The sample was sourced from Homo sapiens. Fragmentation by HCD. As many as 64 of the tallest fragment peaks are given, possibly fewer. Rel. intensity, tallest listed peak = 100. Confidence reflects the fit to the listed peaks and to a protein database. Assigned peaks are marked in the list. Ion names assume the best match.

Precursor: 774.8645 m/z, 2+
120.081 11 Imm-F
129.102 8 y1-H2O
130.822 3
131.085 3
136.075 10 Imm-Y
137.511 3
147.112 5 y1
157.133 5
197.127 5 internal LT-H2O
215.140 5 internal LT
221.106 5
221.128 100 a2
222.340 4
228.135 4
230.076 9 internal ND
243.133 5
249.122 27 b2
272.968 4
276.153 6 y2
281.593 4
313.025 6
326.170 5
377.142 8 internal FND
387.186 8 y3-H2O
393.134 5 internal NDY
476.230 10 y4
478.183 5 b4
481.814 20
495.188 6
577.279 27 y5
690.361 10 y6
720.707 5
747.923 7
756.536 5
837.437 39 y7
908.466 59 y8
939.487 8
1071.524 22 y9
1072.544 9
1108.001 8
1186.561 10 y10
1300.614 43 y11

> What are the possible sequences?
TFNDYAFLTAEEK (firm)

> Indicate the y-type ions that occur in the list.
y1, y2, y4, y5, y6, y7, y8, y9, y10 and y11.